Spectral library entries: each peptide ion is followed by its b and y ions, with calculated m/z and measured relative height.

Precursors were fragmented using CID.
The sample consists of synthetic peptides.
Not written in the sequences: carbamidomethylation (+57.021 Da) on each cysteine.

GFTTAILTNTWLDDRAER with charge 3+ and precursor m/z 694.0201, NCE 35
205.0972,10 "b2";
266.1535,40 "y4 2+";
306.1448,60 "b3";
323.6670,50 "y5 2+";
375.1987,10 "y3";
381.1805,30 "y6 2+";
407.1925,30 "b4";
437.7225,40 "y7 2+";
478.2296,220 "b5";
531.2997,170 "y4";
581.2860,90 "y9 2+";
591.3137,220 "b6";
638.3074,320 "y10 2+";
646.3267,60 "y5";
688.8313,270 "y11 2+";
704.3978,90 "b7";
745.3734,629 "y12 2+";
761.3536,40 "y6";
801.9153,999 "y13 2+";
805.4454,140 "b8";
837.4339,739 "y14 2+";
853.4308,40 "b15 2+";
874.4377,10 "y7";
887.9578,619 "y15 2+";
888.9494,110 "b16 2+";
919.4883,30 "b9";
938.4816,669 "y16 2+";
953.4707,20 "b17 2+";
1020.5360,20 "b10"

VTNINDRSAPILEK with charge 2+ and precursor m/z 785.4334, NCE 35
276.1554,100 "y2";
315.1663,40 "b3";
389.2395,280 "y3";
407.2143,10 "b7 2+";
428.2504,60 "b4";
457.2769,60 "y8 2+";
486.2489,20 "b9 2+";
502.3235,40 "y4";
514.7904,20 "y9 2+";
534.7753,60 "b10 2+";
542.2933,30 "b5";
571.8118,30 "y10 2+";
591.3173,120 "b11 2+";
599.3763,609 "y5";
628.3539,60 "y11 2+";
647.8593,110 "b12 2+";
657.3203,180 "b6";
670.4134,100 "y6";
685.3754,390 "y12 2+";
712.3806,100 "b13 2+";
735.8992,260 "y13 2+";
757.4454,140 "y7";
813.4213,100 "b7";
900.4534,100 "b8";
913.5466,589 "y8";
971.4905,999 "b9";
1028.5735,60 "y9";
1068.5432,50 "b10";
1142.6165,200 "y10";
1181.6273,749 "b11";
1255.7004,30 "y11";
1294.7114,719 "b12";
1369.7434,40 "y12";
1423.7540,500 "b13"

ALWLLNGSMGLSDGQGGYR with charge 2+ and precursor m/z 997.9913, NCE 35
338.1823,20 "y2";
371.2078,90 "b3";
395.2037,40 "y3";
452.2252,210 "y4";
484.2918,150 "b4";
570.7587,20 "y11 2+";
580.2838,40 "y5";
597.3759,180 "b5";
637.3052,290 "y6";
699.8069,20 "y14 2+";
711.4188,130 "b6";
752.3322,320 "y7";
756.3490,30 "y15 2+";
768.4403,70 "b7";
812.8911,130 "y16 2+";
839.3642,999 "y8";
855.4723,110 "b8";
905.9307,390 "y17 2+";
952.4483,250 "y9";
962.4727,30 "y18 2+";
986.5128,120 "b9";
1009.4697,829 "y10";
1043.5343,110 "b10";
1140.5103,460 "y11";
1156.6183,310 "b11";
1227.5422,220 "y12";
1243.6504,100 "b12";
1284.5637,500 "y13";
1358.6772,110 "b13";
1398.6067,519 "y14";
1415.6987,20 "b14";
1511.6907,180 "y15";
1543.7573,130 "b15";
1600.7788,30 "b16";
1624.7748,50 "y16";
1657.8003,10 "b17";
1820.8636,60 "b18"

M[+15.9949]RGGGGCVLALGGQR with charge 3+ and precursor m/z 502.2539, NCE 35
175.1190,20 "y1";
265.6559,10 "y5 2+";
301.1745,20 "y6 2+";
303.1775,20 "y2";
346.6338,20 "b7 2+";
357.7165,50 "y7 2+";
360.1990,210 "y3";
361.1653,40 "b3";
396.1680,110 "b8 2+";
407.2507,20 "y8 2+";
417.2205,709 "y4";
418.1867,140 "b4";
452.7100,260 "b9 2+";
475.2082,20 "b5";
487.2660,30 "y9 2+";
488.2286,400 "b10 2+";
530.3045,280 "y5";
532.2296,10 "b6";
544.7706,999 "b11 2+";
572.7982,20 "y12 2+";
573.2814,390 "b12 2+";
601.3416,210 "y6";
665.8214,50 "b14 2+";
679.3595,20 "y14 2+";
692.2603,20 "b7";
714.4257,70 "y7";
791.3287,40 "b8";
904.4128,10 "b9";
975.4499,10 "b10"

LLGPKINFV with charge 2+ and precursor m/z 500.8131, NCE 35
227.1754,340 "b2";
265.1547,130 "y2";
284.1969,70 "b3";
379.1976,30 "y3";
387.7291,60 "y7 2+";
442.2737,450 "b8 2+";
444.2711,60 "y8 2+";
492.2816,280 "y4";
509.3446,20 "b5";
622.4286,50 "b6";
717.4294,90 "y6";
736.4716,230 "b7";
774.4509,999 "y7";
883.5400,490 "b8";
887.5349,30 "y8"

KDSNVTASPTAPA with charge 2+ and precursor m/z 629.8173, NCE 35
187.1077,170 "y2";
258.1448,30 "y3";
456.2453,200 "y5";
501.2485,10 "b10 2+";
536.7671,80 "b11 2+";
543.2773,210 "y6";
544.2725,240 "b5";
585.2935,90 "b12 2+";
614.3144,80 "y7";
645.3203,40 "b6";
715.3621,140 "y8";
716.3574,260 "b7";
803.3893,220 "b8";
1001.4898,60 "b10";
1072.5270,999 "b11"

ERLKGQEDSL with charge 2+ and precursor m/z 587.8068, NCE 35
219.1339,75 "y2";
286.1510,125 "b2";
356.7086,50 "b6 2+";
399.2350,125 "b3";
421.2299,150 "b7 2+";
445.2349,25 "y8 2+";
463.2035,50 "y4";
478.7434,999 "b8 2+";
522.2595,425 "b9 2+";
523.2855,599 "y9 2+";
527.3300,524 "b4";
648.2835,100 "y6";
712.4100,175 "b6";
776.3785,50 "y7";
841.4526,175 "b7";
889.4625,100 "y8";
956.4796,125 "b8"

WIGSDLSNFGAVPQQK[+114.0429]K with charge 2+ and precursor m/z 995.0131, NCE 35
389.2507,30 "y2";
517.3093,20 "y3";
559.2511,30 "b5";
645.3679,10 "y4";
672.3351,20 "b6";
742.4206,999 "y5";
759.3672,10 "b7";
773.4046,10 "y13 2+";
816.9207,10 "y14 2+";
841.4890,120 "y6";
845.4314,80 "y15 2+";
873.4101,20 "b8";
901.9734,20 "y16 2+";
912.5261,50 "y7";
969.5476,140 "y8";
1020.4785,20 "b9";
1116.6160,70 "y9";
1148.5371,30 "b11";
1230.6589,190 "y10";
1247.6055,180 "b12";
1317.6909,70 "y11";
1430.7750,30 "y12";
1689.8555,10 "y15"

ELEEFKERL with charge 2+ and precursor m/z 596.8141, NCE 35
243.1339,50 "b2";
288.2030,150 "y2";
346.7081,100 "y5 2+";
411.2294,100 "y6 2+";
417.2456,350 "y3";
475.7507,400 "y7 2+";
531.2667,999 "b8 2+";
532.2928,450 "y8 2+";
545.3406,400 "y4";
692.4090,599 "y5";
821.4516,350 "y6";
950.4942,250 "y7"